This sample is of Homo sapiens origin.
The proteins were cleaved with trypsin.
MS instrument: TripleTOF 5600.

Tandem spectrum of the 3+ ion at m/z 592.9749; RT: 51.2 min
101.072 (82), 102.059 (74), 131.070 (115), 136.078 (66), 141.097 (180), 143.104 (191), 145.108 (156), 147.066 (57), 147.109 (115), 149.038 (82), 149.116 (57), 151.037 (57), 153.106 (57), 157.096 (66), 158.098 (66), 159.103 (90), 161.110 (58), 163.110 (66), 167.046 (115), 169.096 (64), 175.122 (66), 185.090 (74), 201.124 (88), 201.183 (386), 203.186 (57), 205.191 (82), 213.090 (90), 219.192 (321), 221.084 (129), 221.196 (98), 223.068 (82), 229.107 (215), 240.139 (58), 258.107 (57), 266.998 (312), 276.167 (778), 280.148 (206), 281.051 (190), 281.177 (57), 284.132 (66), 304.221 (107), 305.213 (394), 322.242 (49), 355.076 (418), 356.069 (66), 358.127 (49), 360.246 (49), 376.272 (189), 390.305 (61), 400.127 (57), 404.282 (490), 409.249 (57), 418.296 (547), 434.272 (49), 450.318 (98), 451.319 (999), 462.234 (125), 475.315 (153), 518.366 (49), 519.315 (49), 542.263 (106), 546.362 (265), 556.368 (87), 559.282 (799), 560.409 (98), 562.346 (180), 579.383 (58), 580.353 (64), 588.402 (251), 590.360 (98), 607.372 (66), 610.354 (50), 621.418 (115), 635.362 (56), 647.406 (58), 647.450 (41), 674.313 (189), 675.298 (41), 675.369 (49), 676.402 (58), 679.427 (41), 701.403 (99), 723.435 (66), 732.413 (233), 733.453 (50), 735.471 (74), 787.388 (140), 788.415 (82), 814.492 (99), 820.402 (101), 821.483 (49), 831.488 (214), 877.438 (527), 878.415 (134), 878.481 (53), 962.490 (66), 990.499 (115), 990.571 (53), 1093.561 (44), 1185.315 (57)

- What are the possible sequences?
  [iTRAQ8plex]-VWDDGIIDPADTR (99%)

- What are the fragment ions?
  276.167,y2
462.234,y4
559.282,y5
280.148,y5^2+
674.313,y6
787.388,y7
404.282,b1
590.360,b2
820.402,b4
877.438,b5
542.263,y5-17
305.213,cleaved tag

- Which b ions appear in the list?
  b1, b2, b4 and b5.

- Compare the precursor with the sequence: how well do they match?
  Error +1.8 ppm vs. calculated m/z 592.9738.

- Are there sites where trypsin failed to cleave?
  Missed cleavages: none.